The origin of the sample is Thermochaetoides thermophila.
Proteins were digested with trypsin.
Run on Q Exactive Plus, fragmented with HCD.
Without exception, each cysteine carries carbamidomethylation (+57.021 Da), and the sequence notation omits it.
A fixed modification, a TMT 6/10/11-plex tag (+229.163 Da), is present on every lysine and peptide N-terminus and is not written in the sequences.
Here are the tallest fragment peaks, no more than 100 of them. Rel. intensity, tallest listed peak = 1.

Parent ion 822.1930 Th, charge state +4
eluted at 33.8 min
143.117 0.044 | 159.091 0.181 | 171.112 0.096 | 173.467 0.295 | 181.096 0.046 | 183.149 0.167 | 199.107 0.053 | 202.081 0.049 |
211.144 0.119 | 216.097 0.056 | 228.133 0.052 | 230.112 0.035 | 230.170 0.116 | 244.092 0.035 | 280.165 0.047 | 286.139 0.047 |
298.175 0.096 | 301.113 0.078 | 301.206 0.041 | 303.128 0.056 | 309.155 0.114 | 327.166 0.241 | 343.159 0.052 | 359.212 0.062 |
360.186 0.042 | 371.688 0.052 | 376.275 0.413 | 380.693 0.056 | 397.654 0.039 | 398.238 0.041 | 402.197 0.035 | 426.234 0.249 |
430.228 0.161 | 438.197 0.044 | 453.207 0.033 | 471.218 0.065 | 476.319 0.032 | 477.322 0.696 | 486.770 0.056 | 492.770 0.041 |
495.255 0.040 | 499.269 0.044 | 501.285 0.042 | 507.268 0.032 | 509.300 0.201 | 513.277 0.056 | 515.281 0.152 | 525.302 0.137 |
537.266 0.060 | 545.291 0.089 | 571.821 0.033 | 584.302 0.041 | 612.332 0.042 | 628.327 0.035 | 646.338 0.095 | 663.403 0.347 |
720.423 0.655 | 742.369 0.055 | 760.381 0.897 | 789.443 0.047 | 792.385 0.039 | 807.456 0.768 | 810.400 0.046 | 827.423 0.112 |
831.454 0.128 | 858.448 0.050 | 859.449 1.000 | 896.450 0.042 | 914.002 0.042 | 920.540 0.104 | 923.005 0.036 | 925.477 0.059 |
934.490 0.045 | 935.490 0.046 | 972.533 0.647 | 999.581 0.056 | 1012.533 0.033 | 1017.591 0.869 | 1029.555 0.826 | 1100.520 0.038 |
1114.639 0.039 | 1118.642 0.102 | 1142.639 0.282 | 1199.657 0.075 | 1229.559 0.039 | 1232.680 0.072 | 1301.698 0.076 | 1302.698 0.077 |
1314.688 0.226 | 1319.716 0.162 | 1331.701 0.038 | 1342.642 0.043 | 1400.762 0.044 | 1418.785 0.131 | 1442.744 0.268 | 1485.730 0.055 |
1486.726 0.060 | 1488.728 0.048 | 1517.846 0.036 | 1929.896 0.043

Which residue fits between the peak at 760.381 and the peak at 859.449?
For a gap of 99.068, the match is valine (V), with residue mass 99.068.

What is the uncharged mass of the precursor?
Using (m/z − 1.00728) × 4, the mass is 3284.743 Da.

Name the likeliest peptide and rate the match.
EWTNVLGLGDQPTQVVSNTPLSGWTK
Assignment confidence: almost certain

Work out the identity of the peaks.
- 143.12: int LG-CO
- 159.09: immonium W
- 171.11: int LG
- 181.10: int PT-H2O
- 183.15: int PL-CO
- 199.11: int PT
- 202.08: int SN
- 211.14: int PL
- 216.10: int TN
- 228.13: int QV
- 230.11: int TQ
- 230.17: tag ion
- 244.09: int DQ
- 280.17: int PLS-H2O
- 286.14: int LGD
- 298.18: int PLS
- 301.11: int GDQ
- 303.13: int SNT
- 309.16: int QPT-H2O
- 327.17: int QPT
- 343.16: int GLGD
- 359.21: b1+
- 376.28: y1+
- 402.20: int VSNT
- 426.23: int PTQV
- 477.32: y2+
- 509.30: y7++
- 525.30: int PTQVV
- 545.29: b2+
- 612.33: int PTQVVS
- 628.33: b3-H2O+
- 646.34: b3+
- 663.40: y3+
- 720.42: y4+
- 742.37: b4-H2O+
- 760.38: b4+
- 789.44: y5-H2O+
- 807.46: y5+
- 831.45: a5+
- 859.45: b5+
- 914.00: y15-NH3++
- 920.54: y6+
- 972.53: b6+
- 999.58: y7-H2O+
- 1012.53: b7-NH3+
- 1017.59: y7+
- 1029.56: b7+
- 1114.64: a8+
- 1118.64: y8+
- 1142.64: b8+
- 1199.66: b9+
- 1232.68: y9+
- 1301.70: y10-H2O+
- 1302.70: y10-NH3+
- 1314.69: b10+
- 1319.72: y10+
- 1400.76: y11-H2O+
- 1418.79: y11+
- 1442.74: b11+
- 1517.85: y12+

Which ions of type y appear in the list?
y1, y2, y3, y4, y5, y6, y7, y8, y9, y10, y11 and y12.

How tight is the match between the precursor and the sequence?
The calculated value is m/z 822.1934, and the resulting error is -0.5 ppm.

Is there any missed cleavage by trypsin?
None.

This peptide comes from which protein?
Carboxylic ester hydrolase (CTHT_0019650, G0S349, Chaetomium thermophilum), residues 237 to 262.